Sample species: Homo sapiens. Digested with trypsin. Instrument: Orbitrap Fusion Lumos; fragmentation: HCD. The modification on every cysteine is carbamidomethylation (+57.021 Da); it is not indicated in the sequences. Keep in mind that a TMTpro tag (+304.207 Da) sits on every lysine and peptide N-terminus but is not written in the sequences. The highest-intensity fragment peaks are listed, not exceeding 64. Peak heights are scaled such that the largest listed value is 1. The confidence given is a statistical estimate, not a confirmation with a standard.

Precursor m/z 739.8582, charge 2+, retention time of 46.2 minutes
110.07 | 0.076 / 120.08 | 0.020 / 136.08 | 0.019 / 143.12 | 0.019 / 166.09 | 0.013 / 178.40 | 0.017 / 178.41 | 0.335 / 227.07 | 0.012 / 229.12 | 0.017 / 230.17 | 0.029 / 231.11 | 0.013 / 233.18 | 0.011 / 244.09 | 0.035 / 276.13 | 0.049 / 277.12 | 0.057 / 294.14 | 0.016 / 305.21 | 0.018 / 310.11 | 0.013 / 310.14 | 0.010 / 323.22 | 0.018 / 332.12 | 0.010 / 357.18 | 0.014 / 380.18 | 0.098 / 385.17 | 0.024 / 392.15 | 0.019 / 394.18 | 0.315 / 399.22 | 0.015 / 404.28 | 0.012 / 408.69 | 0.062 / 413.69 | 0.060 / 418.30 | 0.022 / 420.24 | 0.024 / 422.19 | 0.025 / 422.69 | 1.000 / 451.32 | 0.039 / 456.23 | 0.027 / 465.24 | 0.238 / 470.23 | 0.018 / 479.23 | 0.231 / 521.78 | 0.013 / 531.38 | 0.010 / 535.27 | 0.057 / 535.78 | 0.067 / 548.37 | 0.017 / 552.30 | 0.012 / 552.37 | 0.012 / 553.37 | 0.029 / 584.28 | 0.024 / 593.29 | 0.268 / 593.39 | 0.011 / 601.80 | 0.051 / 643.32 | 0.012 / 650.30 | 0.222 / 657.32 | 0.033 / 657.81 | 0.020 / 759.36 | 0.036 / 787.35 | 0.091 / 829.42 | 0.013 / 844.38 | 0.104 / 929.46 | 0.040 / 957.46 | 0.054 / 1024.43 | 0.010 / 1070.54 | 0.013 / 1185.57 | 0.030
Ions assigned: 110.07 = imm. H, 120.08 = imm. F, 166.09 = y(1), 229.12 = int LD, 244.09 = int DQ, 276.13 = y(2)-H2O, 277.12 = y(2)-NH3, 294.14 = y(2), 305.21 = tag ion, 310.11 = int DHG, 357.18 = int LDQ, 392.15 = y(3)-NH3, 399.22 = int GILD, 413.69 = b(5)-H2O++, 420.24 = b(1), 422.69 = b(5)++, 470.23 = b(6)-H2O++, 479.23 = b(6)++, 535.27 = b(2), 535.78 = b(7)++, 584.28 = b(8)-H2O++, 593.29 = b(8)++, 650.30 = b(3), 657.32 = b(9)++, 759.36 = a(4), 787.35 = b(4), 829.42 = y(7), 844.38 = b(5), 929.46 = a(6), 957.46 = b(6), 1070.54 = b(7), 1185.57 = b(8)
Possible peptides:
- DDDHGILDQF [99%]
PTMs: only the fixed ones
Mass error: +0.6 ppm
Bonds covered: 9 of 9
Protein's organism: Homo sapiens
Cleavage: one end was not made by the enzyme
Residues whose order the peaks leave open: none